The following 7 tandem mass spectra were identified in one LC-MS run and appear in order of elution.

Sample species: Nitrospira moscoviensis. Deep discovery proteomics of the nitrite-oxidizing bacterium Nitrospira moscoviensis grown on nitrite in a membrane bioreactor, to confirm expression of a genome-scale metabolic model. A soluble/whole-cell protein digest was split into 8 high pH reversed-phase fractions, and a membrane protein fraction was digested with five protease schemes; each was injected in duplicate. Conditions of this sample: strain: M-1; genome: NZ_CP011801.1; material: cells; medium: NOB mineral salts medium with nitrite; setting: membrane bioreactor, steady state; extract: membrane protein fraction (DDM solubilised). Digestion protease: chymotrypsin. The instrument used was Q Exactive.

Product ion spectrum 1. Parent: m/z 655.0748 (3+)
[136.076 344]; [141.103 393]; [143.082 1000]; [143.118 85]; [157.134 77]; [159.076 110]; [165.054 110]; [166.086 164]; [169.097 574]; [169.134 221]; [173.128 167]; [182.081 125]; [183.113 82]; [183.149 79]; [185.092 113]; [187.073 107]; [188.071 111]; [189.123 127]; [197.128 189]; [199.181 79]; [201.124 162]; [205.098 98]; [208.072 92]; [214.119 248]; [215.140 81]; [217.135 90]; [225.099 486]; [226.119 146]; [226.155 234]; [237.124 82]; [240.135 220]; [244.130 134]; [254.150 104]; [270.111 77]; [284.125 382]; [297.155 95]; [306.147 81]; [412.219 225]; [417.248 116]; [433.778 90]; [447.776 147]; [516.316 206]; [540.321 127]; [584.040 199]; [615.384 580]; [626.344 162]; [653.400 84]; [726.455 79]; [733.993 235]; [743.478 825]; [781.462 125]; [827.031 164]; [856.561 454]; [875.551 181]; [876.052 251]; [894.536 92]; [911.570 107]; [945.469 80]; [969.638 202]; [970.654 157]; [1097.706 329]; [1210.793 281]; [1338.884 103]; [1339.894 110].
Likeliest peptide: AAAPADKKIQIIKVVREL
Conf.: 99%
Peak annotations:
[136.076 344] ?; [141.103 393] ?; [143.082 1000] b2; [143.118 85] ?; [157.134 77] ?; [159.076 110] ?; [165.054 110] ?; [166.086 164] ?; [169.097 574] ?; [169.134 221] ?; [173.128 167] ?; [182.081 125] ?; [183.113 82] ?; [183.149 79] ?; [185.092 113] ?; [187.073 107] ?; [188.071 111] ?; [189.123 127] ?; [197.128 189] ?; [199.181 79] ?; [201.124 162] ?; [205.098 98] ?; [208.072 92] ?; [214.119 248] b3; [215.140 81] ?; [217.135 90] ?; [225.099 486] ?; [226.119 146] ?; [226.155 234] ?; [237.124 82] ?; [240.135 220] int. AAP; [244.130 134] ?; [254.150 104] ?; [270.111 77] ?; [284.125 382] int. PAD; [297.155 95] ?; [306.147 81] ?; [412.219 225] int. PADK; [417.248 116] y3; [433.778 90] ?; [447.776 147] ?; [516.316 206] y4; [540.321 127] ?; [584.040 199] y15(3+); [615.384 580] y5; [626.344 162] ?; [653.400 84] int. PADKKI; [726.455 79] y6-NH3; [733.993 235] y12(2+); [743.478 825] y6; [781.462 125] ?; [827.031 164] y14(2+); [856.561 454] y7; [875.551 181] y15(2+); [876.052 251] y15(2+) iso1; [894.536 92] ?; [911.570 107] ?; [945.469 80] ?; [969.638 202] y8; [970.654 157] ?; [1097.706 329] y9; [1210.793 281] y10; [1338.884 103] y11; [1339.894 110] y11 iso1.

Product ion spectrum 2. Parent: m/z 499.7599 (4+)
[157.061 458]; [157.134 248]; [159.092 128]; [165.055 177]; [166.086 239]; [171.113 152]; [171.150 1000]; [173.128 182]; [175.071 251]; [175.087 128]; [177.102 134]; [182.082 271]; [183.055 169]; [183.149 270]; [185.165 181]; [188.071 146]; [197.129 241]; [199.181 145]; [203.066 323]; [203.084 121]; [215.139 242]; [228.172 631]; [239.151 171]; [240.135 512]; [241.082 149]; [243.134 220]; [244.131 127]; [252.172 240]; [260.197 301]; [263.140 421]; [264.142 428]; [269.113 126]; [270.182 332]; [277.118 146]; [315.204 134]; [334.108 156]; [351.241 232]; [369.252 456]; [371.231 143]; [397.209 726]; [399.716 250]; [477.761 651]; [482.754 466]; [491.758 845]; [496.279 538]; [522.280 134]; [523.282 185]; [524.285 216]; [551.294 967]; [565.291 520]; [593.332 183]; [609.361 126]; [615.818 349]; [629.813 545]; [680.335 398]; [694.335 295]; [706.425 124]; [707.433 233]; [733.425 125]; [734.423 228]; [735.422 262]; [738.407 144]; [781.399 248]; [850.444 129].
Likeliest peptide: VREGREAPSFEEIVKSY
Conf.: 99%
Peak annotations:
[157.061 458] ?; [157.134 248] ?; [159.092 128] ?; [165.055 177] ?; [166.086 239] ?; [171.113 152] ?; [171.150 1000] ?; [173.128 182] ?; [175.071 251] ?; [175.087 128] ?; [177.102 134] ?; [182.082 271] y1; [183.055 169] ?; [183.149 270] ?; [185.165 181] ?; [188.071 146] ?; [197.129 241] ?; [199.181 145] ?; [203.066 323] ?; [203.084 121] ?; [215.139 242] ?; [228.172 631] ?; [239.151 171] b2-NH3; [240.135 512] ?; [241.082 149] ?; [243.134 220] b6(3+); [244.131 127] ?; [252.172 240] ?; [260.197 301] ?; [263.140 421] ?; [264.142 428] ?; [269.113 126] y2; [270.182 332] ?; [277.118 146] ?; [315.204 134] int. VKS; [334.108 156] ?; [351.241 232] ?; [369.252 456] ?; [371.231 143] ?; [397.209 726] y3; [399.716 250] b7(2+); [477.761 651] ?; [482.754 466] b9-H2O(2+); [491.758 845] b9(2+); [496.279 538] y4; [522.280 134] ?; [523.282 185] ?; [524.285 216] ?; [551.294 967] ?; [565.291 520] b10(2+); [593.332 183] ?; [609.361 126] y5; [615.818 349] ?; [629.813 545] b11(2+); [680.335 398] ?; [694.335 295] b12(2+); [706.425 124] ?; [707.433 233] ?; [733.425 125] ?; [734.423 228] ?; [735.422 262] ?; [738.407 144] y6; [781.399 248] b7-NH3; [850.444 129] ?.

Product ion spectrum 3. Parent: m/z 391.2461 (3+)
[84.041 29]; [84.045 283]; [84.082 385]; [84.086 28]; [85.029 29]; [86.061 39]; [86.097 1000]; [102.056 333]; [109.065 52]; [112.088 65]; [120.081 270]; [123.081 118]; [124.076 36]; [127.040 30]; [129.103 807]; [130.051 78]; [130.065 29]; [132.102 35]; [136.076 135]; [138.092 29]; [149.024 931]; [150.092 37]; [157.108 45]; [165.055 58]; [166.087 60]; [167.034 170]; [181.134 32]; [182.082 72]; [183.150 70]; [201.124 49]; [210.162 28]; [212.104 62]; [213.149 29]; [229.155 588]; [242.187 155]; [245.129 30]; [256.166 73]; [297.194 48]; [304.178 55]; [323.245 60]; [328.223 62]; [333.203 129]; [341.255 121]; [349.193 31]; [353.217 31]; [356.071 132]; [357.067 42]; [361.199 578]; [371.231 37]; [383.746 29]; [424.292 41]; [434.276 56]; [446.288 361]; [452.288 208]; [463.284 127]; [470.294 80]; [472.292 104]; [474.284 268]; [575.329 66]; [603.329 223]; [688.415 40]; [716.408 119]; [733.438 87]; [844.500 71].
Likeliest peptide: RFGLELKVPL
Conf.: 99%
Peak annotations:
[84.041 29] ?; [84.045 283] immonium E-H2O; [84.082 385] immonium K-NH3; [84.086 28] ?; [85.029 29] ?; [86.061 39] ?; [86.097 1000] immonium L/I; [102.056 333] immonium E; [109.065 52] ?; [112.088 65] immonium R-NH3; [120.081 270] immonium F; [123.081 118] ?; [124.076 36] ?; [127.040 30] ?; [129.103 807] ?; [130.051 78] ?; [130.065 29] ?; [132.102 35] y1; [136.076 135] ?; [138.092 29] ?; [149.024 931] ?; [150.092 37] ?; [157.108 45] ?; [165.055 58] ?; [166.087 60] ?; [167.034 170] ?; [181.134 32] ?; [182.082 72] ?; [183.150 70] ?; [201.124 49] ?; [210.162 28] ?; [212.104 62] ?; [213.149 29] ?; [229.155 588] y2; [242.187 155] ?; [245.129 30] ?; [256.166 73] ?; [297.194 48] ?; [304.178 55] b2; [323.245 60] ?; [328.223 62] y3; [333.203 129] a3; [341.255 121] int. LKV; [349.193 31] ?; [353.217 31] int. ELK-H2O; [356.071 132] ?; [357.067 42] ?; [361.199 578] b3; [371.231 37] int. ELK; [383.746 29] ?; [424.292 41] ?; [434.276 56] ?; [446.288 361] a4; [452.288 208] ?; [463.284 127] b8-H2O(2+); [470.294 80] ?; [472.292 104] b8(2+); [474.284 268] b4; [575.329 66] a5; [603.329 223] b5; [688.415 40] a6; [716.408 119] b6; [733.438 87] ?; [844.500 71] b7.

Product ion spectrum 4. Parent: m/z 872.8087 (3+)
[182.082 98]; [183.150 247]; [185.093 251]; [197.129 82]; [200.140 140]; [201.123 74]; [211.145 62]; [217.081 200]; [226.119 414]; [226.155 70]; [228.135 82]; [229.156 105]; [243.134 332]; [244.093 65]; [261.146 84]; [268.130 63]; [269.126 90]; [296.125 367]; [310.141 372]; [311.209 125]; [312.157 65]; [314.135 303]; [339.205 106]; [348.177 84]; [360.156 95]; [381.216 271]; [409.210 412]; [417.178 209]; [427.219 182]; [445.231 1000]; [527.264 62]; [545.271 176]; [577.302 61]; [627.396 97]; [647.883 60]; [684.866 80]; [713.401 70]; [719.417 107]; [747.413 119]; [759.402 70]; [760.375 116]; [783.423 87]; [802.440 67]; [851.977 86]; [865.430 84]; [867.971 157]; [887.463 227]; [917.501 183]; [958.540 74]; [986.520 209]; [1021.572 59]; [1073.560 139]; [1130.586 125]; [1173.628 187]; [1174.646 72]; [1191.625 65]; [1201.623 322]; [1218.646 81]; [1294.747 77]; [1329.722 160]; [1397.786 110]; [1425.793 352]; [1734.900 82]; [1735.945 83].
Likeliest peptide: AITRGKPLTEQVMPPDVPAGLPSEL
Conf.: 90%
Peak annotations:
[182.082 98] ?; [183.150 247] ?; [185.093 251] ?; [197.129 82] ?; [200.140 140] ?; [201.123 74] ?; [211.145 62] ?; [217.081 200] ?; [226.119 414] int. PAG; [226.155 70] ?; [228.135 82] ?; [229.156 105] ?; [243.134 332] y2-H2O; [244.093 65] ?; [261.146 84] y2; [268.130 63] ?; [269.126 90] ?; [296.125 367] int. PSE-H2O; [310.141 372] int. PPD; [311.209 125] ?; [312.157 65] int. PDV; [314.135 303] int. PSE; [339.205 106] int. PAGL; [348.177 84] y3; [360.156 95] ?; [381.216 271] ?; [409.210 412] int. PPDV; [417.178 209] ?; [427.219 182] y4-H2O; [445.231 1000] y4; [527.264 62] ?; [545.271 176] ?; [577.302 61] int. PPDVPA; [627.396 97] b6; [647.883 60] b12(2+); [684.866 80] ?; [713.401 70] b13(2+); [719.417 107] ?; [747.413 119] ?; [759.402 70] ?; [760.375 116] ?; [783.423 87] y8; [802.440 67] ?; [851.977 86] ?; [865.430 84] ?; [867.971 157] b16(2+); [887.463 227] ?; [917.501 183] b17(2+); [958.540 74] ?; [986.520 209] ?; [1021.572 59] ?; [1073.560 139] ?; [1130.586 125] ?; [1173.628 187] y12-H2O; [1174.646 72] ?; [1191.625 65] y12; [1201.623 322] ?; [1218.646 81] ?; [1294.747 77] b12; [1329.722 160] ?; [1397.786 110] ?; [1425.793 352] b13; [1734.900 82] ?; [1735.945 83] ?.

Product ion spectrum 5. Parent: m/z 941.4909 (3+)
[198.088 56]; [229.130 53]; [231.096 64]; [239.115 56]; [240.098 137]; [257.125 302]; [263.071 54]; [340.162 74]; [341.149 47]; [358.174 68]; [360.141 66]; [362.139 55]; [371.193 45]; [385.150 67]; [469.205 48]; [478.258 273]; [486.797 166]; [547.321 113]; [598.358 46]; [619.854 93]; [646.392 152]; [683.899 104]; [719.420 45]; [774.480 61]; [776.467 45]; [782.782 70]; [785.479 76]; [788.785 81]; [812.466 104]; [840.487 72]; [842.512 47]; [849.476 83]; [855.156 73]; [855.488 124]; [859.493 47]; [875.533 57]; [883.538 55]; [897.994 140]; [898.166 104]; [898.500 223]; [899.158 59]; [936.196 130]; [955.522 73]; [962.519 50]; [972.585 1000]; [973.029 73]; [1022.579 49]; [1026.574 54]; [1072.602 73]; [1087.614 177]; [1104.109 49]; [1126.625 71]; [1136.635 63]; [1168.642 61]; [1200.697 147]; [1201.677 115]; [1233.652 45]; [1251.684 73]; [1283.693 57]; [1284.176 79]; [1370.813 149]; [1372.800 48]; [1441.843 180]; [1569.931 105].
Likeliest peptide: NAATEEYVDM(+15.99)IKAGIIDPTKVSRTAL
Conf.: 99%
Peak annotations:
[198.088 56] ?; [229.130 53] a3; [231.096 64] int. TE; [239.115 56] b3-H2O; [240.098 137] b3-NH3; [257.125 302] b3; [263.071 54] int. DM(+15.99); [340.162 74] b4-H2O; [341.149 47] b4-NH3; [358.174 68] b4; [360.141 66] int. TEE; [362.139 55] int. VDM(+15.99); [371.193 45] ?; [385.150 67] ?; [469.205 48] b5-H2O; [478.258 273] ?; [486.797 166] y9(2+); [547.321 113] y5; [598.358 46] ?; [619.854 93] ?; [646.392 152] y6; [683.899 104] ?; [719.420 45] ?; [774.480 61] y7; [776.467 45] y15-H2O(2+); [782.782 70] ?; [785.479 76] y15(2+); [788.785 81] ?; [812.466 104] ?; [840.487 72] ?; [842.512 47] ?; [849.476 83] ?; [855.156 73] ?; [855.488 124] ?; [859.493 47] ?; [875.533 57] y8; [883.538 55] ?; [897.994 140] ?; [898.166 104] ?; [898.500 223] ?; [899.158 59] ?; [936.196 130] ?; [955.522 73] ?; [962.519 50] ?; [972.585 1000] y9; [973.029 73] ?; [1022.579 49] y19(2+); [1026.574 54] ?; [1072.602 73] ?; [1087.614 177] y10; [1104.109 49] y20(2+); [1126.625 71] ?; [1136.635 63] y21-CH4SO(2+); [1168.642 61] y21(2+); [1200.697 147] y11; [1201.677 115] ?; [1233.652 45] ?; [1251.684 73] y23-CH4SO(2+); [1283.693 57] y23(2+); [1284.176 79] ?; [1370.813 149] y13; [1372.800 48] ?; [1441.843 180] y14; [1569.931 105] y15.

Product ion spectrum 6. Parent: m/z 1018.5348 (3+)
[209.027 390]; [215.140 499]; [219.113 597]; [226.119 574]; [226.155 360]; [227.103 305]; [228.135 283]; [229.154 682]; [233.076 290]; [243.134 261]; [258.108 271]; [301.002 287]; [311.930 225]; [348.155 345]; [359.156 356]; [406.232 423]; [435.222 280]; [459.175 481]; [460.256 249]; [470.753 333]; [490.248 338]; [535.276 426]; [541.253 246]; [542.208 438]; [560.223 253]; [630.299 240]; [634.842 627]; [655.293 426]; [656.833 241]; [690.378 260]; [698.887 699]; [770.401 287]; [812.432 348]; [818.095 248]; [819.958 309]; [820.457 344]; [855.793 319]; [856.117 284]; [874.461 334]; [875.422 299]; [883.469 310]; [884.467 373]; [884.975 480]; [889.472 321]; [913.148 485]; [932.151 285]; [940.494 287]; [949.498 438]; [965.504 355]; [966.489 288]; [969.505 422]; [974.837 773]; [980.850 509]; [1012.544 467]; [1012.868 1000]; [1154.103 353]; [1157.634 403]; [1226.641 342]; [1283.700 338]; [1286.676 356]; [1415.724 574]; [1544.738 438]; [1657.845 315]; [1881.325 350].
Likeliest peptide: AGQRRLEEEAKKLEEEARQAQITAGEL
Conf.: 90%
Peak annotations:
[209.027 390] ?; [215.140 499] ?; [219.113 597] ?; [226.119 574] ?; [226.155 360] ?; [227.103 305] ?; [228.135 283] ?; [229.154 682] ?; [233.076 290] ?; [243.134 261] y2-H2O; [258.108 271] int. AGE; [301.002 287] ?; [311.930 225] ?; [348.155 345] ?; [359.156 356] int. TAGE; [406.232 423] b7(2+); [435.222 280] ?; [459.175 481] int. EEEA; [460.256 249] ?; [470.753 333] b8(2+); [490.248 338] y5; [535.276 426] b9(2+); [541.253 246] ?; [542.208 438] ?; [560.223 253] ?; [630.299 240] ?; [634.842 627] b11(2+); [655.293 426] ?; [656.833 241] ?; [690.378 260] b12-NH3(2+); [698.887 699] b12(2+); [770.401 287] ?; [812.432 348] ?; [818.095 248] ?; [819.958 309] b14(2+); [820.457 344] b14(2+) iso1; [855.793 319] ?; [856.117 284] ?; [874.461 334] ?; [875.422 299] ?; [883.469 310] ?; [884.467 373] b15(2+); [884.975 480] b15(2+) iso1; [889.472 321] ?; [913.148 485] ?; [932.151 285] ?; [940.494 287] b8; [949.498 438] ?; [965.504 355] ?; [966.489 288] ?; [969.505 422] ?; [974.837 773] ?; [980.850 509] ?; [1012.544 467] prec-H2O(3+); [1012.868 1000] prec-NH3(3+); [1154.103 353] ?; [1157.634 403] y11; [1226.641 342] ?; [1283.700 338] ?; [1286.676 356] y12; [1415.724 574] y13; [1544.738 438] y14; [1657.845 315] y15; [1881.325 350] ?.

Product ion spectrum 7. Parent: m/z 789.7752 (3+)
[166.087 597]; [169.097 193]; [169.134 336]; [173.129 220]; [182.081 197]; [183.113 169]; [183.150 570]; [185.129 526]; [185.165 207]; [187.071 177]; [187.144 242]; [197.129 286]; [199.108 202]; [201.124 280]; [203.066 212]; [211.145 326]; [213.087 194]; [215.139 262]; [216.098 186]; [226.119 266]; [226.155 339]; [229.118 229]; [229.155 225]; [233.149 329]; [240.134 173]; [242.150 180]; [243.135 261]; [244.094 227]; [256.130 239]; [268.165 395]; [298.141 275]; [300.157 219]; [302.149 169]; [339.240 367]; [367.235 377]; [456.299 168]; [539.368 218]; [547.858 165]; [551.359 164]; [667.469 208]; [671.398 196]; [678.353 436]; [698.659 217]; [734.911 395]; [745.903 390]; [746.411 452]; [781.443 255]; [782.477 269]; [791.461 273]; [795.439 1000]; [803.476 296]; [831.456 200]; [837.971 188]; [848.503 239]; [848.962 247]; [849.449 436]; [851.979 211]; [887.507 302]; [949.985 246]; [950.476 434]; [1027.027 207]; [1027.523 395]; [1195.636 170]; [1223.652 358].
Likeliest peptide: VPAERNKEEGLPIGVIAIDSIF
Conf.: 90%
Peak annotations:
[166.087 597] y1; [169.097 193] ?; [169.134 336] a2; [173.129 220] ?; [182.081 197] ?; [183.113 169] ?; [183.150 570] ?; [185.129 526] ?; [185.165 207] ?; [187.071 177] ?; [187.144 242] ?; [197.129 286] b2; [199.108 202] ?; [201.124 280] ?; [203.066 212] ?; [211.145 326] ?; [213.087 194] ?; [215.139 262] ?; [216.098 186] ?; [226.119 266] ?; [226.155 339] ?; [229.118 229] ?; [229.155 225] ?; [233.149 329] ?; [240.134 173] ?; [242.150 180] ?; [243.135 261] ?; [244.094 227] ?; [256.130 239] ?; [268.165 395] b3; [298.141 275] int. PAE; [300.157 219] int. EGL; [302.149 169] ?; [339.240 367] ?; [367.235 377] int. PIGV; [456.299 168] ?; [539.368 218] ?; [547.858 165] ?; [551.359 164] int. PIGVIA; [667.469 208] ?; [671.398 196] ?; [678.353 436] ?; [698.659 217] ?; [734.911 395] ?; [745.903 390] b14(2+); [746.411 452] b14(2+) iso1; [781.443 255] ?; [782.477 269] ?; [791.461 273] ?; [795.439 1000] b7; [803.476 296] ?; [831.456 200] ?; [837.971 188] ?; [848.503 239] ?; [848.962 247] ?; [849.449 436] ?; [851.979 211] b16(2+); [887.507 302] b17(2+); [949.985 246] ?; [950.476 434] ?; [1027.027 207] ?; [1027.523 395] ?; [1195.636 170] ?; [1223.652 358] b11.